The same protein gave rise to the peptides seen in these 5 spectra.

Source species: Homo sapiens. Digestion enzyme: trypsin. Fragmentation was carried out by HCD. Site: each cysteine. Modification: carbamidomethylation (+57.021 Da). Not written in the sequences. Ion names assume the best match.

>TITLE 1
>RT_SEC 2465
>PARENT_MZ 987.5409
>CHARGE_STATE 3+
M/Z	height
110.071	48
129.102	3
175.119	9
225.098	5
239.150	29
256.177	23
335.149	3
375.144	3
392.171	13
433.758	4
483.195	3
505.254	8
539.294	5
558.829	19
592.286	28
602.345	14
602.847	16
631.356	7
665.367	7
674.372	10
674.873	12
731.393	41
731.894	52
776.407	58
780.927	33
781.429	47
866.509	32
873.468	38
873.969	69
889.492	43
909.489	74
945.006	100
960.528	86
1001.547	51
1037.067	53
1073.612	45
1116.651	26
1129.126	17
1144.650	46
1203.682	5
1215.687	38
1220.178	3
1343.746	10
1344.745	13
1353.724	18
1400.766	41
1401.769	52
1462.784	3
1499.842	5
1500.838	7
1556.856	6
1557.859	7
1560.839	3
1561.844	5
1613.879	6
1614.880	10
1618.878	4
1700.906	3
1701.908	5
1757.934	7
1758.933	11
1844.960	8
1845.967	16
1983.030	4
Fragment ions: y1 +R at 175.119, y2 +C at 335.149, y3 +G at 392.171, y4 +L at 505.254, y5 +S at 592.286, y7 +AL at 776.407, y8 +I at 889.492, y9 +A at 960.528, y10 +I at 1073.612, y11 +A at 1144.650, y12 +A at 1215.687, y13 +Q at 1343.746, y14 +G at 1400.766, y15 +V at 1499.842, y16 +G at 1556.856, y17 +G at 1613.879, y18 +S at 1700.906, y19 +G at 1757.934, y20 +S at 1844.960, b2 +VR at 256.177, b5 +PGE at 539.294, b8 +TLL at 866.509, b8++ at 433.758, b10 +IH at 1116.651, b10++ at 558.829, b11 +S at 1203.682, b11++ at 602.345, b13++ +GS at 674.372, b15++ +GG at 731.393, b16 +V at 1560.839, b16++ at 780.927, b18++ +GQ at 873.468, y3-NH3 at 375.144, b2-NH3 at 239.150, b13-H2O++ at 665.367, b26-NH3++ at 1220.178, int. HS at 225.098, immonium H at 110.071, b11++ isotope at 602.847, b13++ isotope at 674.873, b15++ isotope at 731.894, b16++ isotope at 781.429, b18++ isotope at 873.969, y13 isotope at 1344.745, y14 isotope at 1401.769, y15 isotope at 1500.838, y16 isotope at 1557.859, y17 isotope at 1614.880, y18 isotope at 1701.908, y19 isotope at 1758.933, y20 isotope at 1845.967
Leading candidate: VRPGETLLIHSGSGGVGQAAIAIALSLGCR
Reliability: 99%
Other possibilities: none

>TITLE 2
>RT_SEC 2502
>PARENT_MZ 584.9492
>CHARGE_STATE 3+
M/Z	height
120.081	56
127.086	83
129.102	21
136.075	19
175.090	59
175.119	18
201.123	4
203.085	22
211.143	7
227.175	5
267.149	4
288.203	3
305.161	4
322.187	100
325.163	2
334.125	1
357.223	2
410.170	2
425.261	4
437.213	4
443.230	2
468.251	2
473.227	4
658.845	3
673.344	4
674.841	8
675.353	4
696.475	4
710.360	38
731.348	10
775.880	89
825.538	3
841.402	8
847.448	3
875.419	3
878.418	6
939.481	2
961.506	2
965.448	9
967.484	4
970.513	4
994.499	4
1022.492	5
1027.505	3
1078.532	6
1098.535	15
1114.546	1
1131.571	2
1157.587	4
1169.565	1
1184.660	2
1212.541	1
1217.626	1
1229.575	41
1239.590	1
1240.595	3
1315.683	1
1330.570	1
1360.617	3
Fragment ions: y1 +R at 175.119, y2 +F at 322.187, y3 +D at 437.213, y5 +FF at 731.348, y6 +F at 878.418, y7 +S at 965.448, y8 +L at 1078.532, y10++ +NR at 674.841, y11++ +A at 710.360, y12++ +M at 775.880, y13++ +M at 841.402, b2 +AM at 203.085, b3 +M at 334.125, b8 at 875.419, b9 +F at 1022.492, b10 +F at 1169.565, y2-NH3 at 305.161, a2 at 175.090, a9 at 994.499, int. LS at 201.123, int. RLS at 357.223, int. FFD at 410.170, int. MANR at 473.227, immonium F at 120.081
Leading candidate: AMMANRLSFFFDFR
Reliability: 99%
Other possibilities: none

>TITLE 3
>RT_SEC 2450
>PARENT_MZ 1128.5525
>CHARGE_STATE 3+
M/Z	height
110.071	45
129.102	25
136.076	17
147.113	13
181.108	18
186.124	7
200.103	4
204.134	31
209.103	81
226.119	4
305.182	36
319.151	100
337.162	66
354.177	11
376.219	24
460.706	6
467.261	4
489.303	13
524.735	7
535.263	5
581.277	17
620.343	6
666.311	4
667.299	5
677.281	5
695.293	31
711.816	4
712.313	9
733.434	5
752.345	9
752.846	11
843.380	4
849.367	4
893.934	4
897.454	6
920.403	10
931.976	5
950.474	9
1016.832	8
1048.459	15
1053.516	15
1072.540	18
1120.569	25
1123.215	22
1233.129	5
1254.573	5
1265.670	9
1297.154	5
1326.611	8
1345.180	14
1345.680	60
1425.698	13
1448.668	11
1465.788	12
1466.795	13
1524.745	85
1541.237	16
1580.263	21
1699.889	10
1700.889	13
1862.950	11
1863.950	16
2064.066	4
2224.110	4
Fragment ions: y1 +K at 147.113, y2 +G at 204.134, y3 +T at 305.182, y4 +A at 376.219, y5 +L at 489.303, y6 +M at 620.343, y7 +I at 733.434, y11 at 1265.670, y13 +SL at 1465.788, y15 +YA at 1699.889, y16 +Y at 1862.950, y16++ at 931.976, y24++ at 1345.180, b2 +HA at 209.103, b3 +Q at 337.162, b5 +PT at 535.263, b6 +C at 695.293, b8 +PG at 849.367, b9 +A at 920.403, b9++ at 460.706, b10 +Q at 1048.459, b10++ at 524.735, b11++ +L at 581.277, b13++ +CT at 711.816, y1-H2O at 129.102, y2-H2O at 186.124, b3-H2O at 319.151, b6-H2O at 677.281, b14-H2O++ at 752.345, a2 at 181.108, a6 at 667.299, int. AQ at 200.103, int. QP at 226.119, int. PGAQ at 354.177, int. PGAQL at 467.261, immonium H at 110.071, immonium Y at 136.076, b14-H2O++ isotope at 752.846, y13 isotope at 1466.795, y15 isotope at 1700.889, y16 isotope at 1863.950
Leading candidate: HAQPTCPGAQLCTVYYASLNFRDIMLATGK
Reliability: 99%
Other possibilities: none

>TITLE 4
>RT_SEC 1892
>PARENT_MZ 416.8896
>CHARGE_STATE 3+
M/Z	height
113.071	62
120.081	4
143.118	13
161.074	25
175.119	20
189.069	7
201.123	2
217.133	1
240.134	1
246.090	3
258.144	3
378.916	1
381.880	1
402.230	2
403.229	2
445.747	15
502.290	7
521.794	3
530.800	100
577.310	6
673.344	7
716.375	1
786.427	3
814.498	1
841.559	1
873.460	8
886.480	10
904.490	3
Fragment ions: y1 +R at 175.119, y3 +LD at 403.229, y6++ +LMR at 402.230, y7++ +S at 445.747, y8++ +L at 502.290, y9++ +G at 530.800, b2 +GM at 189.069, b3 +G at 246.090, y5-NH3 at 673.344, y6-NH3 at 786.427, y7-NH3 at 873.460, y9-H2O++ at 521.794, a2 at 161.074, int. LS at 201.123, int. GLS-H2O at 240.134, int. GLS at 258.144
Leading candidate: GMGLSLMRLDR
Reliability: 99%
Other possibilities: none

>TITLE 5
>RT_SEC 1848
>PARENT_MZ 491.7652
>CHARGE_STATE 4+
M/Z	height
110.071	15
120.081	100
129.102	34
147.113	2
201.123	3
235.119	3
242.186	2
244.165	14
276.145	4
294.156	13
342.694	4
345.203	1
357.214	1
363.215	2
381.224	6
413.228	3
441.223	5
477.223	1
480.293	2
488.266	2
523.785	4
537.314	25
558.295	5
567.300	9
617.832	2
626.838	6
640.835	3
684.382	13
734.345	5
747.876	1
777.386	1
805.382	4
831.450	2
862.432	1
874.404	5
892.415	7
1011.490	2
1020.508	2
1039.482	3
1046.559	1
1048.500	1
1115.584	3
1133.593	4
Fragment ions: y1 +K at 147.113, y2 +P at 244.165, y3 +H at 381.224, y4 +V at 480.293, y5 +G at 537.314, y6 +F at 684.382, y6++ at 342.694, y7 +F at 831.450, y13++ at 747.876, b2 +LK at 242.186, b3 +D at 357.214, b8++ at 488.266, b9 +A at 1046.559, b9++ at 523.785, b10 +S at 1133.593, b10++ at 567.300, b11++ +F at 640.835, y1-H2O at 129.102, y3-H2O at 363.215, b10-H2O at 1115.584, b10-H2O++ at 558.295, int. LS at 201.123, int. HP at 235.119, int. GVH at 294.156, int. FGVH at 441.223, immonium H at 110.071, immonium F at 120.081
Leading candidate: LKDLSRFDASFFGVHPK
Reliability: 99%
Other possibilities: none

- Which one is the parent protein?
  Fatty acid synthase (FASN, P49327).